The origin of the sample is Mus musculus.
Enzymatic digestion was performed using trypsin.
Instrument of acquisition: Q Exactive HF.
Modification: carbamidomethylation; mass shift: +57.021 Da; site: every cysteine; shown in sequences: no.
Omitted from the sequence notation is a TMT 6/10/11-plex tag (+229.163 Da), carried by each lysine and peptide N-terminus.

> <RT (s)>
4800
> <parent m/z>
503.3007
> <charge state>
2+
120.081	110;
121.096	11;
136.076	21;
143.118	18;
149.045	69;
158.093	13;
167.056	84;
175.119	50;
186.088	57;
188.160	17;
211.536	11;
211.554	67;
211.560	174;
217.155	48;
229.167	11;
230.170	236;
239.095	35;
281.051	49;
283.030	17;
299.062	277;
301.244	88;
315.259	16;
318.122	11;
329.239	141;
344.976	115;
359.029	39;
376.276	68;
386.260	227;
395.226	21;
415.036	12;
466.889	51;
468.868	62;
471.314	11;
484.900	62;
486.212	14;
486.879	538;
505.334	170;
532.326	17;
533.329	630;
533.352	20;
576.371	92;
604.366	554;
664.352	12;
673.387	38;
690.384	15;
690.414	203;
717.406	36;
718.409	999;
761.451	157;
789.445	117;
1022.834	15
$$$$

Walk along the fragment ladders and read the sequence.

With a charge of 2+, the precursor at m/z 503.3007 amounts to 1004.587 Da as a neutral molecule.

b ladder, starting at 1.007 for a proton, read from the N-terminus:
b1 329.239: +328.232 = V with the terminal +229.16
b2 386.260: +57.021 = G
b3 533.329: +147.069 = F
b4 604.366: +71.037 = A
b5 718.409: +114.043 = N
b6 789.445: +71.036 = A
MH+ less water exceeds the last b ion by 198.14, corresponding to perhaps V + V

Reading, N- to C-terminus: VGFANA[198.14 Da] (unresolved stretches are given as masses).

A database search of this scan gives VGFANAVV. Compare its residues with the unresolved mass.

198.14: VV, 198.137 by calculation
The peptide's calculated mass is 1004.586 Da.

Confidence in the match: firm, 98%
Interpreted peaks: 718.409 (b5) | 533.329 (b3) | 604.366 (b4) | 230.170 (tag ion) | 386.260 (b2) | 690.414 (a5) | 505.334 (a3) | 761.451 (a6) | 329.239 (b1) | 789.445 (b6) | 120.081 (imm F) | 576.371 (a4) | 301.244 (a1) | 186.088 (internal AN) | 217.155 (y2) | 158.093 (internal AN-CO)